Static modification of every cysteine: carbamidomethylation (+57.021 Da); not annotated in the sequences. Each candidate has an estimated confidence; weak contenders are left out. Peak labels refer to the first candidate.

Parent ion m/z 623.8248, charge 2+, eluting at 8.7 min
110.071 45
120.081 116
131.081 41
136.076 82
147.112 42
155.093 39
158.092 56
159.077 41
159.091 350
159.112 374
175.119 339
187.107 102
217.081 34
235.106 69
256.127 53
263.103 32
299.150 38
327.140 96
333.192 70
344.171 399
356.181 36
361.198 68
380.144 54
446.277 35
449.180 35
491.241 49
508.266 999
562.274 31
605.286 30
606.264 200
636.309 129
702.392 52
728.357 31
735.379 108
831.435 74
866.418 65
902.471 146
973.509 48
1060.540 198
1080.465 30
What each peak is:
y1 147.112
y2 333.192
y3 446.277
y5 702.392
y6 831.435
y7 902.471
y8 973.509
y9 1060.540
b2 187.107
b3-H2O 256.127
a2 159.112
imm. W 159.091
Potential peptides:
1) SVSAAEQQLWK (prob. 99%)
Molecular formula: C55H87N15O18; Calculated monoisotopic mass: 1245.6354 Da; Error: -0.2 ppm; Intensity explained: 32%; Bond coverage: 8 of 10; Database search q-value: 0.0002; Order taken from the database: S1-V2

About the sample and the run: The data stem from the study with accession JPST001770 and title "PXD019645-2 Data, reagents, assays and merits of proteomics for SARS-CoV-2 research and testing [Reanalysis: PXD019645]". Proteins were digested with trypsin. The peptides were measured on Orbitrap Fusion Lumos.